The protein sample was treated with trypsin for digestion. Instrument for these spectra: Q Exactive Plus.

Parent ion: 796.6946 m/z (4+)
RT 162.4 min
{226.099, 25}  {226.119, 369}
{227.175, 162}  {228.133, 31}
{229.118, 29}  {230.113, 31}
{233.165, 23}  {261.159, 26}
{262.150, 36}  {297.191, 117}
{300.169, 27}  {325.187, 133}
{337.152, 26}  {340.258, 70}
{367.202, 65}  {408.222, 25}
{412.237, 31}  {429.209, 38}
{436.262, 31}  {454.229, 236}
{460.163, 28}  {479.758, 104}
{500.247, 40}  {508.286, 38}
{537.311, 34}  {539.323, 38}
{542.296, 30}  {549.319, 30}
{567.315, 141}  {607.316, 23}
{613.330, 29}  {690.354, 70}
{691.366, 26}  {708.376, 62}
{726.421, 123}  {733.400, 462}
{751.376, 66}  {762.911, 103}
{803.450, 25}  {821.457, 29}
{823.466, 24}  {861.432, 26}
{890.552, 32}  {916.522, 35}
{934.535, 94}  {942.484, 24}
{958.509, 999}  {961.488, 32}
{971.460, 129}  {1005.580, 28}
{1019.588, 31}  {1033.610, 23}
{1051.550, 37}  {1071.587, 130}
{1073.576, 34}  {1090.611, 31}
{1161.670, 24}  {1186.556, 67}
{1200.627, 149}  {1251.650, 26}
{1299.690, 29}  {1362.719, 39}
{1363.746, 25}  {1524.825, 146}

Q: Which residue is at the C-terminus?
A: Arginine, R.

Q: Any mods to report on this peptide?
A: None to report.

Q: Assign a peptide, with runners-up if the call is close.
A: LILWEAPPLGAGGGTLLPGAVELPQPQFVSR
Match confidence: confident, 99%

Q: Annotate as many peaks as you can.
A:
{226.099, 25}[unknown]  {226.119, 369}[internal PQ]
{227.175, 162}[b2]  {228.133, 31}[internal GAV]
{229.118, 29}[internal VE]  {230.113, 31}[unknown]
{233.165, 23}[unknown]  {261.159, 26}[unknown]
{262.150, 36}[y2]  {297.191, 117}[unknown]
{300.169, 27}[internal LW]  {325.187, 133}[internal PGAV]
{337.152, 26}[unknown]  {340.258, 70}[b3]
{367.202, 65}[y6^2]  {408.222, 25}[unknown]
{412.237, 31}[unknown]  {429.209, 38}[internal LWE]
{436.262, 31}[unknown]  {454.229, 236}[internal PGAVE]
{460.163, 28}[unknown]  {479.758, 104}[y8^2]
{500.247, 40}[internal LWEA]  {508.286, 38}[y4]
{537.311, 34}[unknown]  {539.323, 38}[unknown]
{542.296, 30}[internal ILWE]  {549.319, 30}[unknown]
{567.315, 141}[internal PGAVEL]  {607.316, 23}[unknown]
{613.330, 29}[unknown]  {690.354, 70}[unknown]
{691.366, 26}[unknown]  {708.376, 62}[unknown]
{726.421, 123}[b6]  {733.400, 462}[y6]
{751.376, 66}[unknown]  {762.911, 103}[y14^2]
{803.450, 25}[unknown]  {821.457, 29}[unknown]
{823.466, 24}[b7]  {861.432, 26}[unknown]
{890.552, 32}[unknown]  {916.522, 35}[unknown]
{934.535, 94}[unknown]  {942.484, 24}[unknown]
{958.509, 999}[y8]  {961.488, 32}[unknown]
{971.460, 129}[unknown]  {1005.580, 28}[unknown]
{1019.588, 31}[unknown]  {1033.610, 23}[b9]
{1051.550, 37}[unknown]  {1071.587, 130}[y9]
{1073.576, 34}[unknown]  {1090.611, 31}[b10]
{1161.670, 24}[b11]  {1186.556, 67}[unknown]
{1200.627, 149}[y10]  {1251.650, 26}[unknown]
{1299.690, 29}[y11]  {1362.719, 39}[unknown]
{1363.746, 25}[unknown]  {1524.825, 146}[y14]

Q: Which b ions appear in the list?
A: b2, b3, b6, b7, b9, b10 and b11.

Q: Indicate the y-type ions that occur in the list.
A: y2, y4, y6, y8, y9, y10, y11 and y14.